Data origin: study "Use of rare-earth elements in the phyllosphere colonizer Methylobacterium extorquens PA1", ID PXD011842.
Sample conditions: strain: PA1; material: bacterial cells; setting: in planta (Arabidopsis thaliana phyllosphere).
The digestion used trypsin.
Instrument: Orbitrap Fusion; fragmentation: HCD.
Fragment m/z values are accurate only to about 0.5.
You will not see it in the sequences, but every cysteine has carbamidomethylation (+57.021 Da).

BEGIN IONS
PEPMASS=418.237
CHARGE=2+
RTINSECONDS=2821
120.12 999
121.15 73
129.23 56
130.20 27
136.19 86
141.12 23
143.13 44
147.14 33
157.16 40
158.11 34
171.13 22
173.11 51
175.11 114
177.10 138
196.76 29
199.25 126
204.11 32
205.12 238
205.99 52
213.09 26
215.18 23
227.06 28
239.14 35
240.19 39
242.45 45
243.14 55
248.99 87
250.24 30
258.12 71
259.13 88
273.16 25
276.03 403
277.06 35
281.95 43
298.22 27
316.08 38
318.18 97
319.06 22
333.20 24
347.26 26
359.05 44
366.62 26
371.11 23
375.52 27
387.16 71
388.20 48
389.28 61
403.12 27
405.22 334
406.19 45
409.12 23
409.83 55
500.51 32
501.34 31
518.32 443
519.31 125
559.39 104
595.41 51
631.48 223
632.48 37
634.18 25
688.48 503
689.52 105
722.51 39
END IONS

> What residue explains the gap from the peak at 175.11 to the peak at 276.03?
The match is threonine (T): gap 100.92, residue mass 101.05.

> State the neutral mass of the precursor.
It is 834.459 Da, since (m/z − 1.00728) × 2 gives that value.

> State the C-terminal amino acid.
Arginine, symbol R.

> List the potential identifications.
FGLIETR
Conf.: firm

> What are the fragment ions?
y1-H2O (157.16) | y1 (175.11) | a2 (177.10) | b2 (205.12) | y2-H2O (258.12) | y2-NH3 (259.13) | y2 (276.03) | b3 (318.18) | y3 (405.22) | y3 isotope (406.19) | y4 (518.32) | y4 isotope (519.31) | y5 (631.48) | y5 isotope (632.48) | y6 (688.48) | y6 isotope (689.52)